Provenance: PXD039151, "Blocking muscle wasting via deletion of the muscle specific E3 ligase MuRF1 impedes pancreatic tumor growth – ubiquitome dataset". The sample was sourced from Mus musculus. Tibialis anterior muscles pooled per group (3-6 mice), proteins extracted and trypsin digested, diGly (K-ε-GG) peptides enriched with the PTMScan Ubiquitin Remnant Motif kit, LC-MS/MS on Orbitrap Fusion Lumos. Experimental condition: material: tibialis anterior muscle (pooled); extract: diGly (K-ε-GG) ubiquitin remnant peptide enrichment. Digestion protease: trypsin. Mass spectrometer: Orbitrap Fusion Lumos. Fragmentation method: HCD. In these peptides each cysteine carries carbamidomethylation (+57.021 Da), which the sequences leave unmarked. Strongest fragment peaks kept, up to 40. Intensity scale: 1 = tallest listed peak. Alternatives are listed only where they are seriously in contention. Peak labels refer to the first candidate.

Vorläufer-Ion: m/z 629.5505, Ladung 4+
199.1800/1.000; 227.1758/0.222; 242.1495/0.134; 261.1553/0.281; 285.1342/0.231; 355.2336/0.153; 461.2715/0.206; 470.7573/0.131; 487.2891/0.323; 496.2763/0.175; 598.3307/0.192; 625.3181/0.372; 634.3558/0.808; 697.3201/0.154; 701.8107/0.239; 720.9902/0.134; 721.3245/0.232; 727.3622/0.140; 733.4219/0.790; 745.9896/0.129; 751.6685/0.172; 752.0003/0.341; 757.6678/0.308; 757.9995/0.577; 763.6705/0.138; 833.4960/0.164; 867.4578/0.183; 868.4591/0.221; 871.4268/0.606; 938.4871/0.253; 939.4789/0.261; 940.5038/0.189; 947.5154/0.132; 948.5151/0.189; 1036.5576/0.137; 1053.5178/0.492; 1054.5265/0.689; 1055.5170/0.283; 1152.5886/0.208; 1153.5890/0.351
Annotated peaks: a(2) 199.1800, b(2) 227.1758, y(2) 261.1553, b(3) 355.2336, y(4) 461.2715, y(5) 598.3307, y(14)++ 701.8107, y(19)+++ 720.9902, y(19)+++ M+1 721.3245, y(20)+++ 763.6705, y(8) 871.4268
Peptide call: LIQFHFHW(kyn)GSSDGQGSEHTVNK, 35%
Measured neutral mass: 2514.173 Da